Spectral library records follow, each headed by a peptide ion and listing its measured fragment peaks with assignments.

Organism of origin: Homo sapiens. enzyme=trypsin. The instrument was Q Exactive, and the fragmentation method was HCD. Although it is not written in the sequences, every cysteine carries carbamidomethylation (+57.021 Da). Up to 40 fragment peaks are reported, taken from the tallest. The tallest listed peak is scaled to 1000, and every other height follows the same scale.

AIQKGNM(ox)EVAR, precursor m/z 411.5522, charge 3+
[101.071,56] [Q immonium]; [110.071,83]; [120.081,57]; [129.102,466]; [130.086,57]; [147.113,60]; [157.133,1000] [a2]; [173.092,59]; [175.119,269] [y1]; [185.128,143] [b2]
[222.124,51]; [239.150,223]; [240.134,178]; [246.156,204] [y2]; [273.663,57]; [319.205,135]; [345.224,201] [y3]; [428.735,114] [y8-CH4SO(2+)]; [460.734,186] [y8(2+)]; [474.267,208] [y4]
[475.242,70]; [475.738,136]; [480.717,64]; [483.759,296]; [484.253,302]; [494.235,71]; [494.714,65]; [507.245,73]; [507.739,68]; [515.758,374] [y9-H2O(2+)]
[516.252,367] [y9-NH3(2+)]; [540.349,91]; [557.303,100] [y5-CH4SO]; [622.331,80]; [637.403,67]; [671.346,57] [y6-CH4SO]; [711.342,55]; [728.367,473] [y7-CH4SO]; [792.365,356] [y7]; [856.464,53] [y8-CH4SO]
Match confidence: 0.99

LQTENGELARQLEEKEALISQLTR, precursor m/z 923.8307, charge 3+
[129.102,155]; [131.118,360]; [140.571,58]; [175.119,114] [y1]; [225.123,180] [b2-NH3]; [240.134,75]; [242.150,544] [b2]; [343.197,104] [b3]; [579.845,82] [y10(2+)]; [604.341,338] [y5]
[717.424,375] [y6]; [830.508,299] [y7]; [843.448,78] [y22(3+)]; [880.131,63]; [880.463,143]; [901.545,423] [y8]; [907.512,73] [y15(2+)]; [912.150,95]; [917.826,110] [parent-H2O(3+)]; [918.157,216] [parent-NH3(3+)]
[925.965,66] [b16-H2O(2+)]; [934.969,138] [b16(2+)]; [943.027,105] [y16(2+)]; [970.487,103] [b17(2+)]; [999.573,124] [y17(2+)]; [1030.588,474] [y9]; [1092.602,219] [y19(2+)]; [1141.114,65] [y20-NH3(2+)]; [1149.623,331] [y20(2+)]; [1158.684,118] [y10]
[1205.635,70] [y21-NH3(2+)]; [1214.145,256] [y21(2+)]; [1241.618,56]; [1255.663,71] [y22-H2O(2+)]; [1256.159,163] [y22-NH3(2+)]; [1264.668,1000] [y22(2+)]; [1287.727,101] [y11]; [1416.770,59] [y12]; [1482.754,88] [b13]; [1611.798,62] [b14]
Match confidence: 0.99

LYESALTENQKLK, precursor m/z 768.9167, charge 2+
[129.102,93] [y1-H2O]; [130.086,57] [y1-NH3]; [136.075,563] [Y immonium]; [147.112,105] [y1]; [249.159,1000] [a2]; [260.196,86] [y2]; [265.118,70] [int. YE-CO]; [270.108,64] [int. ESA-H2O]; [277.154,533] [b2]; [288.118,68] [int. ESA]
[293.112,156] [int. YE]; [362.134,57] [int. YES-H2O]; [380.144,64] [int. YES]; [388.291,90] [y3]; [406.196,130] [b3]; [433.170,56]; [516.349,52] [y4]; [536.270,58] [a5]; [546.254,66] [b5-H2O]; [564.265,85] [b5]
[566.320,99] [y10(2+)]; [621.836,89] [y11-H2O(2+)]; [630.391,158] [y5]; [630.841,152] [y11(2+)]; [712.372,133] [y12(2+)]; [714.376,83]; [759.433,216] [y6]; [759.906,49] [parent-H2O(2+)]; [760.394,52] [parent-NH3(2+)]; [827.460,54]
[843.456,49] [y7-NH3]; [860.480,705] [y7]; [973.564,573] [y8]; [985.529,65]; [1044.601,301] [y9]; [1114.584,79]; [1131.633,631] [y10]; [1242.666,121] [y11-H2O]; [1260.676,553] [y11]; [1423.740,59] [y12]
Match confidence: 0.99